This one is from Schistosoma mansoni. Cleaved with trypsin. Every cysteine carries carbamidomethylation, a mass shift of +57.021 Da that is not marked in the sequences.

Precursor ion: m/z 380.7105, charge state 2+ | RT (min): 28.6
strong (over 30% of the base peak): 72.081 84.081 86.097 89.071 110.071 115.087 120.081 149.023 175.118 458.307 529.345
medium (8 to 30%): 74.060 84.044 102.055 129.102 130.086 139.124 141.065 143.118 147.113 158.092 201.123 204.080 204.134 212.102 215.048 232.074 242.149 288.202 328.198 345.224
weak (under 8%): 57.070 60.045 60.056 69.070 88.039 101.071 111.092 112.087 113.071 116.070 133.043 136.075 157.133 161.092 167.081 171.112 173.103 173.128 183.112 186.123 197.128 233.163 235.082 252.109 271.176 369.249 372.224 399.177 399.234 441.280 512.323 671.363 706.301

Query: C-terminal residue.
R, that is, arginine.

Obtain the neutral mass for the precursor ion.
The m/z less the proton mass (1.00728), all multiplied by 2, is 759.406 Da.

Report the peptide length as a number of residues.
Peptide length = 7 residues.

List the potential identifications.
ACALGLR
Confidence: very strong
Other possibilities: none

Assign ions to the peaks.
86.097: imm(L/I); 112.087: imm(R-NH3); 133.043: imm(C(cam)); 158.092: y(1)-NH3; 175.118: y(1); 204.080: a(2); 232.074: b(2); 242.149: internal ALG; 271.176: y(2)-NH3; 288.202: y(2); 328.198: y(3)-NH3; 345.224: y(3); 441.280: y(4)-NH3; 458.307: y(4); 512.323: y(5)-NH3; 529.345: y(5)

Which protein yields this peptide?
Dihydrolipoamide acetyltransferase component of pyruvate dehydrogenase complex (A0A3Q0KH03), residues 276 to 282; the same sequence is also encoded elsewhere (other genes: 1).

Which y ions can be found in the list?
y1, y2, y3, y4 and y5.

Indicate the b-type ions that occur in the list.
b2.

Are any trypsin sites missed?
Zero missed sites.